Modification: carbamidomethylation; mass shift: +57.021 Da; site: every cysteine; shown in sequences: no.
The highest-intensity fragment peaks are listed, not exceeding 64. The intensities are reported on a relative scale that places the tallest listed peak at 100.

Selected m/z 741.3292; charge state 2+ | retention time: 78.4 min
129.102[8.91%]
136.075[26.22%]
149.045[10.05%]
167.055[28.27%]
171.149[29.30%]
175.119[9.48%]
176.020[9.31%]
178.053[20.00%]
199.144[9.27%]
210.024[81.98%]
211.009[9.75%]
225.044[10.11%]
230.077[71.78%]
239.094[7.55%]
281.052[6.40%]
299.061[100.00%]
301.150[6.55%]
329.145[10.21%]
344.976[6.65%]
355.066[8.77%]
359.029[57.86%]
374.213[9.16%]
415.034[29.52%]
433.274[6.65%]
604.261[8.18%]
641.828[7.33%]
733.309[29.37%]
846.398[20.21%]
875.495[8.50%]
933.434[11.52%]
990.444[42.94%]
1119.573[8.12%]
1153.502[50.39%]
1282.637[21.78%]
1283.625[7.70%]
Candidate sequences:
1. DNVYGSLEDDAQR (0.99)
Modified residues: none
Elemental formula: C60H92N18O26
Precursor mass error: +0.6 ppm
Intensity explained: 37%
Bonds covered: 9 of 12
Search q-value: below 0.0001
Protein's organism: Pseudomonas aeruginosa
Peak assignments: immonium Y at 136.08 | y1 at 175.12 | b2 at 230.08 | a3 at 301.15 | b3 at 329.15 | y3 at 374.21 | y5 at 604.26 | y6 at 733.31 | y7 at 846.40 | y8 at 933.43 | y9 at 990.44 | y10 at 1153.50

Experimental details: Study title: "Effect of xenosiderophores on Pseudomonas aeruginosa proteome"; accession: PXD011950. Biological source: Pseudomonas aeruginosa PAO1. The protease here was trypsin. Recorded on Q Exactive.